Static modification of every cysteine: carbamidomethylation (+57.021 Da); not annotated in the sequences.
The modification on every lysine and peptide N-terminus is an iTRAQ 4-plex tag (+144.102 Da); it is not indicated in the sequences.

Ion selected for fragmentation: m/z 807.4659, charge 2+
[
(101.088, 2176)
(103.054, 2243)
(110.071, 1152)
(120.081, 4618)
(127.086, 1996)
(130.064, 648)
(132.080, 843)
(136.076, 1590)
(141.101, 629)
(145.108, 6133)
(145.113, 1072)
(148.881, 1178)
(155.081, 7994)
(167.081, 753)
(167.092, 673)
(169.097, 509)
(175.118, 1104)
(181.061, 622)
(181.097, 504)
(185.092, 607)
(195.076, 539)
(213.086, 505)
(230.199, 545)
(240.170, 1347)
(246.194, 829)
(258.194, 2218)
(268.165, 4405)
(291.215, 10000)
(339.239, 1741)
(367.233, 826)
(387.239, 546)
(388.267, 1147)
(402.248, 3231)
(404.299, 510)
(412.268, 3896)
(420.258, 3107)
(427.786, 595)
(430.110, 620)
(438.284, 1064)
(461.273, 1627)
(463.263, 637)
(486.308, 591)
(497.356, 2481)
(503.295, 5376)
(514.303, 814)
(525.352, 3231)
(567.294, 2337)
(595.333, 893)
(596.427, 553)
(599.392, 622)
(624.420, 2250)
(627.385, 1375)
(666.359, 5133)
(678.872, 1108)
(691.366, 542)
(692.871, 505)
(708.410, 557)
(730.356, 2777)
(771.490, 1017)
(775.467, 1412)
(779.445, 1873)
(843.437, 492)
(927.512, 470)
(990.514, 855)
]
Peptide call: LPGLVFLYM[+15.9949]EK
Estimated probability: 0.99
Other contenders: none found
Molecular formula: C72[13C]6H124N14[15N]2O18S; Explained intensity: 64%; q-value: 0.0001; Precursor neutral mass: 1612.917 Da; Order not shown by the fragments: P2-G3
Labelled peaks: y1 +K = 291.215, y2 +E = 420.258, y3 +M[+15.9949] = 567.294, y4 +Y = 730.356, y5 +L = 843.437, y6 +F = 990.514, y10^2+ = 678.872, b1 +L = 258.194, b3 +PG = 412.268, b4 +L = 525.352, b5 +V = 624.420, b6 +F = 771.490, y2-H2O = 402.248, y3-CH4SO = 503.295, y4-CH4SO = 666.359, y5-CH4SO = 779.445, a1 = 230.199, a4 = 497.356, a5 = 596.427, precursor-CH4SO^2+ = 775.467, int PGL = 268.165, int PGLV = 367.233, int PGLVF = 514.303, int PGLVFL = 627.385, imm(F) = 120.081, imm(Y) = 136.076, intact tag = 145.108

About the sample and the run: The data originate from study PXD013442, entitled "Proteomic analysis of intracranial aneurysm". Sample organism: Homo sapiens. Sample details: material: brain vessel tissue; groups in itraq mix: control and three intracranial aneurysm subgroups (pooled). Cleaved with trypsin. The instrument was LTQ Orbitrap, and the fragmentation method was HCD.